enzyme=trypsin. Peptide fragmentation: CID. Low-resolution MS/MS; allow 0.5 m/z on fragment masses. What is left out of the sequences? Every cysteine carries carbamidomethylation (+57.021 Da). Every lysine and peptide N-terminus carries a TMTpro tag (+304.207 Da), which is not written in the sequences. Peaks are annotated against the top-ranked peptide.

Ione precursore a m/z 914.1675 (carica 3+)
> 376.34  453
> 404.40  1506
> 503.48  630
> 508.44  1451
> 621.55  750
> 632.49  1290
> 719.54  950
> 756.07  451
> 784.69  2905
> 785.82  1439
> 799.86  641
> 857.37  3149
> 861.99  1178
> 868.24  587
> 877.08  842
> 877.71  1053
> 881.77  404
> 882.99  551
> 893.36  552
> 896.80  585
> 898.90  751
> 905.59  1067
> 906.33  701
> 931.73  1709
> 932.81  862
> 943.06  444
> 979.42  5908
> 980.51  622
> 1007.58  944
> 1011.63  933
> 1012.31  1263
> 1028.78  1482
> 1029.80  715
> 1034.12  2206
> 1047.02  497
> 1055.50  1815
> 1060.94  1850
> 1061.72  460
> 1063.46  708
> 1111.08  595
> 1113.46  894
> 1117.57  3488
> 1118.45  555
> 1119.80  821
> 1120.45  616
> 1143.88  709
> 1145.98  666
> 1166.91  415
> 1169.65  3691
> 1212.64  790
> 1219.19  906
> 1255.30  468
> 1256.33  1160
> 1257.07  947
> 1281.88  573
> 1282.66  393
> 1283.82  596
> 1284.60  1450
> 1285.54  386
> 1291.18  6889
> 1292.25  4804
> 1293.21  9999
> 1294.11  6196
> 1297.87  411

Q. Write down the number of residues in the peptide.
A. Peptide length = 16 residues.

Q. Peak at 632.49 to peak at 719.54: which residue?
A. The difference is 87.05, which corresponds to serine (S), residue mass 87.03.

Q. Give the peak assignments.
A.
ion	m/z
y_2 +GK	508.44
y_3 +L	621.55
y_4 +Y	784.69
y_6 +ED	1028.78
y_10²⁺	905.59
y_13²⁺ +SPD	1055.50
y_14²⁺ +E	1119.80
b_1 +V	404.40
b_2 +V	503.48
b_3 +E	632.49
b_4 +S	719.54
b_6 +PD	931.73
b_10²⁺	857.37
b_12²⁺ +ED	979.42
b_13²⁺ +Y	1060.94
b_14²⁺ +L	1117.57
a_1	376.34
y_12²⁺ or y_6-NH3	1011.63
y_4 isotope	785.82
b_6 isotope	932.81
y_6 isotope	1029.80

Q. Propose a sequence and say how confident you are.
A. VVESPDFSKDEDYLGK 99%

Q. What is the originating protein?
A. SEC23-interacting protein (SEC23IP, Q9Y6Y8), residues 923 to 938.